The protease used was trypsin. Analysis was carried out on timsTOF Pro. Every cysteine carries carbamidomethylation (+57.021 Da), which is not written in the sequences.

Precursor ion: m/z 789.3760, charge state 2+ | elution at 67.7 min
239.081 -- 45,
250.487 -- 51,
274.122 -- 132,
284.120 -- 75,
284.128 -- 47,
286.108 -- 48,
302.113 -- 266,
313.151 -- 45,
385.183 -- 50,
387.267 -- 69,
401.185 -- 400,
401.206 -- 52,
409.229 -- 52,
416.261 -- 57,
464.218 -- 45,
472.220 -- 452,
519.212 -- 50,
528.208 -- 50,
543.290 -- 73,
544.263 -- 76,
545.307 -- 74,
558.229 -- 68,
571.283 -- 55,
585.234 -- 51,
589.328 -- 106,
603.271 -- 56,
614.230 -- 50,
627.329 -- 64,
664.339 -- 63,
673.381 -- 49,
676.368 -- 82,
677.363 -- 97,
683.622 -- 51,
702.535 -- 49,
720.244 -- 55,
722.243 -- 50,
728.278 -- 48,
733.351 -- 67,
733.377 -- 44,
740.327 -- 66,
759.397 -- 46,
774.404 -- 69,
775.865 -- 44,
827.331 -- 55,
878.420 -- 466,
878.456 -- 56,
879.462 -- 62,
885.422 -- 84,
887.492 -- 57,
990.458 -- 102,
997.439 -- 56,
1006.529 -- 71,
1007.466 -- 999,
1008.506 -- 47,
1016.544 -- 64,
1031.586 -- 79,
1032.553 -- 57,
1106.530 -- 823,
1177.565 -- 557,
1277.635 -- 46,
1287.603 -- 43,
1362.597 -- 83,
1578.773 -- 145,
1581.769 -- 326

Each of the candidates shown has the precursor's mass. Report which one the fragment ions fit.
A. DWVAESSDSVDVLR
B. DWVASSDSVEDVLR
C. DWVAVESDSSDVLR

Candidate C.

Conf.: 0.99
Assigned peaks: a2 at 274.122; b2 at 302.113; y3 at 387.267; b3 at 401.185; b4 at 472.220; a5 at 543.290; b5 at 571.283; y5 at 589.328; y6 at 676.368; y8 at 878.420; y9 at 1007.466; y10 at 1106.530; y11 at 1177.565